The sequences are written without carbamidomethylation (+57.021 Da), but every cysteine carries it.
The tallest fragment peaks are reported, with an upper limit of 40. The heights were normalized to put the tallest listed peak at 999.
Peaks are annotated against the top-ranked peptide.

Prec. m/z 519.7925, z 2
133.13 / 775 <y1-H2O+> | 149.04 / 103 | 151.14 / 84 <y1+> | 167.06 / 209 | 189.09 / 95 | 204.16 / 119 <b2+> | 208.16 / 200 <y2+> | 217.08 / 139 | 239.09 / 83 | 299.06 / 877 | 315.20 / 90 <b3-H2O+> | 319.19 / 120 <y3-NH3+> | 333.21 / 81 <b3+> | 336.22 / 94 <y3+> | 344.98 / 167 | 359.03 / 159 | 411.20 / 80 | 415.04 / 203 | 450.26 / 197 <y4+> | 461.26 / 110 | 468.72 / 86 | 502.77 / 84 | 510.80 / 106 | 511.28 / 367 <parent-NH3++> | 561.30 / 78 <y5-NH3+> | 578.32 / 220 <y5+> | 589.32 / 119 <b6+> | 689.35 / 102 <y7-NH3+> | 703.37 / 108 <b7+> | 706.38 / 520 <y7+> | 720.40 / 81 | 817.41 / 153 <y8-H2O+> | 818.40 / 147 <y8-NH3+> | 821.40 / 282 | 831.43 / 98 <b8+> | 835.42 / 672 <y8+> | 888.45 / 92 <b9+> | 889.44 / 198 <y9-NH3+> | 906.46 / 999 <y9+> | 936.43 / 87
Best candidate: K[Label:2H(4)]AEGAQNQGK[Label:2H(4)], 99%
Chemical formula: C41H63[2H]8N15O16 | Calculated monoisotopic mass: 1037.5705 Da | Bonds covered: 8 of 9 | Protein: Ribosome-binding protein 1 (RRBP1, Q9P2E9) | Protein's organism: Homo sapiens | Residues the ladder does not order: G4-A5

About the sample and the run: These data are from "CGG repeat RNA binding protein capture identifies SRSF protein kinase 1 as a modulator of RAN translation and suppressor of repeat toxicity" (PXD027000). The sample was obtained from Homo sapiens. Recorded for this sample: strain: HEK293T; material: cells; extract: FLAG pull-down of PP7-tagged RNA. Protein digestion was performed with trypsin. Which instrument and fragmentation? Orbitrap Fusion and HCD.